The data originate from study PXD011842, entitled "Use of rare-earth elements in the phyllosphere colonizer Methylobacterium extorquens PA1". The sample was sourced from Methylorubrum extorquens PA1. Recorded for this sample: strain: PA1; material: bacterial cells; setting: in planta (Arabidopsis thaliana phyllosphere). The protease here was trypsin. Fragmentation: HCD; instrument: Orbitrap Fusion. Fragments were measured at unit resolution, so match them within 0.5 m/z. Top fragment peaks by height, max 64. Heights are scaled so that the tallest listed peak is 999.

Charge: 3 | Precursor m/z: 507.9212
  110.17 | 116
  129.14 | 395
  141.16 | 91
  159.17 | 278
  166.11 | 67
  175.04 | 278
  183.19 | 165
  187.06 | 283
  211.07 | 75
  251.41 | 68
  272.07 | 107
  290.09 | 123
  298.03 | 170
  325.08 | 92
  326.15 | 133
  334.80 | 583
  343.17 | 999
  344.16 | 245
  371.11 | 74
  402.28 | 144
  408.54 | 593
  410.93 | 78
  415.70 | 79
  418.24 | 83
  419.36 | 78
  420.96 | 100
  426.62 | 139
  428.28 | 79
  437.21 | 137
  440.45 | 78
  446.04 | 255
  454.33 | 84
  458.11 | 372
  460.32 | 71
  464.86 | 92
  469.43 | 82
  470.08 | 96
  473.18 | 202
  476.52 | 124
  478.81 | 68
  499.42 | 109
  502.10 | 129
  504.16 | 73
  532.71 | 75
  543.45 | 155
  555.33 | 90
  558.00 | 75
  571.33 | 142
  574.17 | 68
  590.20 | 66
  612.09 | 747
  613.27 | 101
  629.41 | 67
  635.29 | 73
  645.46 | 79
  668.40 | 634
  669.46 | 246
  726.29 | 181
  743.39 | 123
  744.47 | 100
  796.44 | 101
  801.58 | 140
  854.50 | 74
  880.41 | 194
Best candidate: DAIHC(cam)EKPIDPAR
Reliability: high, 99%
Modified residues: carbamidomethylation on C5
Chemical formula: C64H104N20O21S
Calculated monoisotopic mass: 1520.7406 Da
Error: +0.8 ppm
Share of listed intensity explained: 53%
Backbone bonds with an ion: 9 of 12
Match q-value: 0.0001
Source protein: Response regulator (BK022_14300, A0A1S1P890)
Protein positions: 102-114
Organism: Methylorubrum extorquens
Peak identities:
y(3) 343.17
y(10)++ 612.09
y(6) or y(11)++ 668.40
y(10)+++ 408.54
y(6)++ 334.80
y(4) 458.11
b(2) 187.06
y(1) 175.04
b(6) 726.29
y(9)++ 543.45
y(5) 571.33
b(4) 437.21
p-H2O+++ 502.10
b(8)++ 476.52
H immonium 110.17
a(3) 272.07
y(7) 796.44
b(9)++ 532.71
b(7) 854.50
b(10)++ 590.20